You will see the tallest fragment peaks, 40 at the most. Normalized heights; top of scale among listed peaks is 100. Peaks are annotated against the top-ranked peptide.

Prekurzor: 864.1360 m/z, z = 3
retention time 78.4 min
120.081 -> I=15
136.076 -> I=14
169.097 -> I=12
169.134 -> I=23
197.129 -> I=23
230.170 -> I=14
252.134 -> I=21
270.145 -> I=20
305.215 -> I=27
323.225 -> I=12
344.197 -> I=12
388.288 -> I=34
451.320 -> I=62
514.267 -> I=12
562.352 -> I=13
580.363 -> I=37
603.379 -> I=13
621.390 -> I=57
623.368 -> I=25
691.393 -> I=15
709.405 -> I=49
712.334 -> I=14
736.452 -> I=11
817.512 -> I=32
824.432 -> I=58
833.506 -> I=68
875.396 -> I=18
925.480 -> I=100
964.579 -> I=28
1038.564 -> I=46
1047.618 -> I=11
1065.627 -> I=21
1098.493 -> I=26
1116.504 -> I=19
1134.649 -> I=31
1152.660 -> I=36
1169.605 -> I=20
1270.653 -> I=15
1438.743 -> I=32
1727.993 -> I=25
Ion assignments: 451.320 = y1, 580.363 = y2, 709.405 = y3, 824.432 = y4, 925.480 = y5, 1038.564 = y6, 1169.605 = y7, 1270.653 = y8, 1438.743 = y10, 621.390 = b3, 817.512 = b5, 964.579 = b6, 1065.627 = b7, 1152.660 = b8, 562.352 = y2-18, 691.393 = y3-18, 603.379 = b3-18, 1047.618 = b7-18, 1134.649 = b8-18, 169.097 = internal-PA, 169.134 = internal-PV-28, 197.129 = internal-PV, 252.134 = internal-PAT-18, 270.145 = internal-PAT, 344.197 = internal-PVF, 514.267 = internal-PATML, 120.081 = F immonium, 305.215 = tag ion
ID: STK(tmtpro)PVFTSPATMLTDEEK(tmtpro) (confidence 99%)
Calculated mass: 2589.3857 Da | Error: +0.2 ppm | Cleavages seen: 13 of 17 | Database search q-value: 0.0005 | Protein match: Ubiquitin carboxyl-terminal hydrolase 8 (Usp8, D3ZN39) | Measured neutral mass: 2589.386 Da | Order taken from the database: S1-K3, P4-V5, P9-A10

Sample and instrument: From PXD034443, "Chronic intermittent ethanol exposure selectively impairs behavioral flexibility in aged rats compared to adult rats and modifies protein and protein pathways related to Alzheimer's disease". The biological material was derived from Rattus norvegicus. Sample details: material: hippocampus; time: young adult (8 weeks old at start); tmt mix: ethanol gavage and water gavage rats; fraction: 1. Cleaved with trypsin. Mass spectrometer: Q Exactive HF.